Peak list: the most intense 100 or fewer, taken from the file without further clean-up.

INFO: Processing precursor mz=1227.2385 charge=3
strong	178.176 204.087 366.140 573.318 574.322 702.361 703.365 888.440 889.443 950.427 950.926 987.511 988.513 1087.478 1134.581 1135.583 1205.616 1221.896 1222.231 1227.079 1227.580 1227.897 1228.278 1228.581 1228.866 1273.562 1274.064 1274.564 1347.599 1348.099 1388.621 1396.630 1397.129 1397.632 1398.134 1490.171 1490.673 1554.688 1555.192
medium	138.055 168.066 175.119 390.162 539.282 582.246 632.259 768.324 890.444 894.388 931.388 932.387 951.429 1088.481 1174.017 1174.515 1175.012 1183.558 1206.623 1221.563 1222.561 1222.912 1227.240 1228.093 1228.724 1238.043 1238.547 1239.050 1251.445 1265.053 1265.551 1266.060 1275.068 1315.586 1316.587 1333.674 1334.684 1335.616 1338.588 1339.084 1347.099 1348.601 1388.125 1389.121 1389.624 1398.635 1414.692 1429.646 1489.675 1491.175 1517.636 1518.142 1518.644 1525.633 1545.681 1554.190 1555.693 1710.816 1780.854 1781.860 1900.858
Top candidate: HAQGGMWYGVDINNENIADNFQAFVWEPAMVR (confidence 0.99)
Chemical formula: C165H235N45O48S2; Monoisotopic mass: 3678.6773 Da; Backbone bonds with an ion: 14 of 31; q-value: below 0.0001; From protein: T-complex protein 1 subunit eta (Cct7, P80313); Position in protein: 468-499; Observed mass: 3678.694 Da; Order taken from the database: H1-M6, G9-V10, D11-I12, N13-I17, A18-F21, P28-V31
Ion assignments: y1 = 175.119, y5 = 573.318, y5 iso1 = 574.322, b6 = 582.246, y6 = 702.361, y6 iso1 = 703.365, b7 = 768.324, y7 = 888.440, y7 iso1 = 889.443, y7 iso2 = 890.444, b8 = 931.388, b8 iso1 = 932.387, b17++ = 950.427, b17++ iso1 = 950.926, b17++ iso2 = 951.429, y8 = 987.511, y8 iso1 = 988.513, b10 = 1087.478, b10 iso1 = 1088.481, y9 = 1134.581, y9 iso1 = 1135.583, b21++ = 1174.017, b21++ iso1 = 1174.515, b21++ iso2 = 1175.012, y10 = 1205.616, y10 iso1 = 1206.623, precursor-NH3+++ = 1221.563, precursor-NH3+++ iso1 = 1221.896, precursor-NH3+++ iso2 = 1222.231, precursor-NH3+++ iso3 = 1222.561, precursor+++ = 1227.240, b22++ = 1238.043, b22++ iso1 = 1238.547, b22++ iso2 = 1239.050, b23-NH3++ = 1265.053, b23-NH3++ iso1 = 1265.551, b23-NH3++ iso2 = 1266.060, b23++ = 1273.562, b23++ iso1 = 1274.064, b23++ iso2 = 1274.564, b23++ iso3 = 1275.068, b12 = 1315.586, b12 iso1 = 1316.587, y11 = 1333.674, y11 iso1 = 1334.684, b24-NH3++ = 1338.588, b24-NH3++ iso1 = 1339.084, b24++ = 1347.099, b24++ iso1 = 1347.599, b24++ iso2 = 1348.099, b24++ iso3 = 1348.601, b25-NH3++ = 1388.125, b25-NH3++ iso1 = 1388.621, b25-NH3++ iso2 = 1389.121, b25-NH3++ iso3 = 1389.624, b25++ = 1396.630, b25++ iso1 = 1397.129, b25++ iso2 = 1397.632, b25++ iso3 = 1398.134, b26++ = 1489.675, b26++ iso1 = 1490.171, b26++ iso2 = 1490.673, b26++ iso3 = 1491.175, b27-NH3++ = 1545.681, b27++ = 1554.190, b27++ iso1 = 1554.688, b27++ iso2 = 1555.192, b27++ iso3 = 1555.693, y15 = 1780.854, y15 iso1 = 1781.860

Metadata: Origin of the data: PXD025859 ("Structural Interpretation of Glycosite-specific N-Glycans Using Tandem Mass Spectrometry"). Conditions of this sample: organism: Mus musculus; material: brain; treatment: untreated; extract: MAX glycopeptide enrichment. Enzymatic digestion was performed using trypsin. Fragmentation by HCD; spectra measured on Orbitrap Fusion Lumos.